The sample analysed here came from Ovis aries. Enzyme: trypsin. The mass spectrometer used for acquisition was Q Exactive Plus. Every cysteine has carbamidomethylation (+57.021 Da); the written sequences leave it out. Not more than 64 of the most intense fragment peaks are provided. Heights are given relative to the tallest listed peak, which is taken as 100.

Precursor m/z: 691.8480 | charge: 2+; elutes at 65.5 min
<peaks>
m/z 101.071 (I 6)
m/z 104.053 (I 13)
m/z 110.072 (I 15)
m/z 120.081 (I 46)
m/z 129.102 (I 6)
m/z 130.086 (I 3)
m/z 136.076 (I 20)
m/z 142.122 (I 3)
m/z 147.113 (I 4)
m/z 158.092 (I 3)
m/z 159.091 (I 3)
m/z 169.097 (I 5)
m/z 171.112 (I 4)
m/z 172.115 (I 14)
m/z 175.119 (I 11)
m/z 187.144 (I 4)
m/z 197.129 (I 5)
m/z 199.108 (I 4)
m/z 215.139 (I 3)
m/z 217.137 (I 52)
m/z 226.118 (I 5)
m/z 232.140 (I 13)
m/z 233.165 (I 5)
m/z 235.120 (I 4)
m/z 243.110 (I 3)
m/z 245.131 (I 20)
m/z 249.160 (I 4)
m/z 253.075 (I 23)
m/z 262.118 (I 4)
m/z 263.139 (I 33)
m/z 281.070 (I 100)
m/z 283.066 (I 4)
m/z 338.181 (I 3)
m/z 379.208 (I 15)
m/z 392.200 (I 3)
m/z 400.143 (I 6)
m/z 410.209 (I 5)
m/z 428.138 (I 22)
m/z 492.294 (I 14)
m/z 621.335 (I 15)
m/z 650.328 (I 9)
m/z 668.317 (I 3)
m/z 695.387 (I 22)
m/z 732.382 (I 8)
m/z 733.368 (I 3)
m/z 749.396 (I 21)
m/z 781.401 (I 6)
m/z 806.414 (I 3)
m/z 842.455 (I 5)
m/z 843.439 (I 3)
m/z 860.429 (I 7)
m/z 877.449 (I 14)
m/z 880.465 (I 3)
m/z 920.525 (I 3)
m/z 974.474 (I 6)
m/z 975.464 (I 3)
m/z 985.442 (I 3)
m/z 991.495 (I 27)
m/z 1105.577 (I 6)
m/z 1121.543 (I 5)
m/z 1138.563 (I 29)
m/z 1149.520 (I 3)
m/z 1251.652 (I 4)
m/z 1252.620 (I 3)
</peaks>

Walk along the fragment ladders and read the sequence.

Precursor: m/z 691.8480; charge: 2+; neutral mass: 1381.681 Da.

The y-ion series, read from the C-terminus, with a start of 19.018 (water plus a proton):
y1 175.119: +156.101 = R
y2 232.140: +57.021 = G
y3 379.208: +147.068 = F
y4 492.294: +113.086 = L/I
y5 621.335: +129.041 = E
y6 749.396: +128.061 = Q
y7 877.449: +128.053 = Q
y8 991.495: +114.046 = N
y9 1138.563: +147.068 = F
y10 1251.652: +113.089 = L/I
Between the last y ion and the whole peptide (MH+): 131.04 = M

Here is the b series, read from the N-terminus and starting from a proton (1.007):
b2 245.131: +244.124 = a gap that fits F + P, or L/I + M (order open)
b3 392.200: +147.069 = F

Peptide match MLFNQQELFGR; calc. mass 1381.681 Da. Caveat: nothing in these steps tells L from I.

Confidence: very strong, 99%
Peak labels:
175.119  y1
232.140  y2
379.208  y3
492.294  y4
621.335  y5
749.396  y6
877.449  y7
991.495  y8
1138.563  y9
1251.652  y10
245.131  b2
392.200  b3
158.092  y1-NH3
860.429  y7-NH3
974.474  y8-NH3
1121.543  y9-NH3
217.137  a2
243.110  internal-NQ
262.118  internal-FN
101.071  imm(Q)
104.053  imm(M)
120.081  imm(F)
Probable second peptide in the scan: YLGPAVLMQAYR, 2+, precursor 691.37. Ions: y2 338.181, y5 668.317, y6 781.401, y7 880.465, y10 1105.577